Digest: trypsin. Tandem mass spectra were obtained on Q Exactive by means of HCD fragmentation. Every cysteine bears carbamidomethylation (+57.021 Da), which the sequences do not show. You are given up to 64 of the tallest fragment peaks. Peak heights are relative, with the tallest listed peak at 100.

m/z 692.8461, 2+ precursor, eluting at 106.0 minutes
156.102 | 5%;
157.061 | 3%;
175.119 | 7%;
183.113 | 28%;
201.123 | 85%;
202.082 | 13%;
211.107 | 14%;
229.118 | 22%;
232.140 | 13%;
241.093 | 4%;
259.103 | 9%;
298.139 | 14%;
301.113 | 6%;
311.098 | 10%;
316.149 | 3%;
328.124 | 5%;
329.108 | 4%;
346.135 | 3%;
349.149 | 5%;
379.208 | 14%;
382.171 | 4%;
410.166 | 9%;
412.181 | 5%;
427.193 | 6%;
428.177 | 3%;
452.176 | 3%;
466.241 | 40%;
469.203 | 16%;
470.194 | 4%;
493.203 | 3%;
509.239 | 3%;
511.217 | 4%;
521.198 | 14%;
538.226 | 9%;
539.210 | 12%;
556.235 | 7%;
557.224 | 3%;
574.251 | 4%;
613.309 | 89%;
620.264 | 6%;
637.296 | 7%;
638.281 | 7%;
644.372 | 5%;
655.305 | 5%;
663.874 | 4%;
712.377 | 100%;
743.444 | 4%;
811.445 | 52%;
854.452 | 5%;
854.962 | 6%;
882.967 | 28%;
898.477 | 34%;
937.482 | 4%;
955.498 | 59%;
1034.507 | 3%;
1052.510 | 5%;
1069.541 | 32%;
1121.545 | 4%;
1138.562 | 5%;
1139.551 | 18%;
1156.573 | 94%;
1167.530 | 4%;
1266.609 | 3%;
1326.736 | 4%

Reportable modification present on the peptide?
Nope.

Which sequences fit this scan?
EVSNGSVVFSFGR [99%]

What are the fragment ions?
175.119 → y1
201.123 → a2
202.082 → SN internal
211.107 → b2-18
229.118 → b2
232.140 → y2
241.093 → SNG-18 internal
259.103 → SNG internal
298.139 → b3-18
316.149 → b3
346.135 → SNGS internal
379.208 → y3
412.181 → b4-18
466.241 → y4
469.203 → b5-18
556.235 → b6-18
557.224 → b6-17
574.251 → b6
613.309 → y5
655.305 → b7-18
712.377 → y6
811.445 → y7
898.477 → y8
937.482 → y9-18
955.498 → y9
1052.510 → y10-17
1069.541 → y10
1138.562 → y11-18
1139.551 → y11-17
1156.573 → y11

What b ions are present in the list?
b2, b3 and b6.

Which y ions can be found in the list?
y1, y2, y3, y4, y5, y6, y7, y8, y9, y10 and y11.

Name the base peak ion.
m/z: 712.377 | Ion: y6 | Description: the last 6 residues (VFSFGR), charge 1+